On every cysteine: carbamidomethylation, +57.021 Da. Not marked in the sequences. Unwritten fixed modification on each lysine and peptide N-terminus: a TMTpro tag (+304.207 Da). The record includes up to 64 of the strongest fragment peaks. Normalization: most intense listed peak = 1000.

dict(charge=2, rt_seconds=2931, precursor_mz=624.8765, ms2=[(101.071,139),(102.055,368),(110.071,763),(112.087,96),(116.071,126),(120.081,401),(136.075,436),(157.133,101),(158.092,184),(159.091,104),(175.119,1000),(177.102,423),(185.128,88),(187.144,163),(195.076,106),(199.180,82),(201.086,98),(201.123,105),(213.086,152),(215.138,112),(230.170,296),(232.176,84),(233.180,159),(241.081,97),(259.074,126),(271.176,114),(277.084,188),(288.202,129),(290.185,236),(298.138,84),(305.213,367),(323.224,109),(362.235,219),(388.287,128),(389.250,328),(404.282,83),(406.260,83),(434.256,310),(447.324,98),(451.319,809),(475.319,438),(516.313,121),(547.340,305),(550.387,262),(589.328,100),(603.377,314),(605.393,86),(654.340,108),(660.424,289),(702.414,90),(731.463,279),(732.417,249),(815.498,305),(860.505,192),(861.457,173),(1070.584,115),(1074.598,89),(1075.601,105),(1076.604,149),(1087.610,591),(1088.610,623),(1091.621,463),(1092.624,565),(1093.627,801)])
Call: EILAETIR, 99%
Molecular formula: C49[13C]7H98N12[15N]2O17 | Mass error: -2.0 ppm | Backbone bonds with an ion: 7 of 7 | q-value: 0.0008 | Precursor neutral mass: 1247.738 Da | Residues the ladder does not order: none
Peak assignments: y1 = 175.119 | immonium E = 102.055 | intact tag = 305.213 | y3 = 389.250 | b1 = 434.256 | b2 = 547.340 | y7 = 815.498 | b3 = 660.424 | b4 = 731.463 | b5 = 860.505 | y1-NH3 = 158.092 | y2 = 288.202 | y2-NH3 = 271.176 | y5 = 589.328 | immonium R-NH3 = 112.087 | y6 = 702.414 | a1 = 406.260

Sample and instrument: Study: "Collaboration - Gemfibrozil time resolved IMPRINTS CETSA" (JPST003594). The sample was obtained from Homo sapiens. Sample details: strain: PC3; fraction: 7. The enzyme used for digestion was trypsin. Fragmentation by HCD; spectra measured on Q Exactive.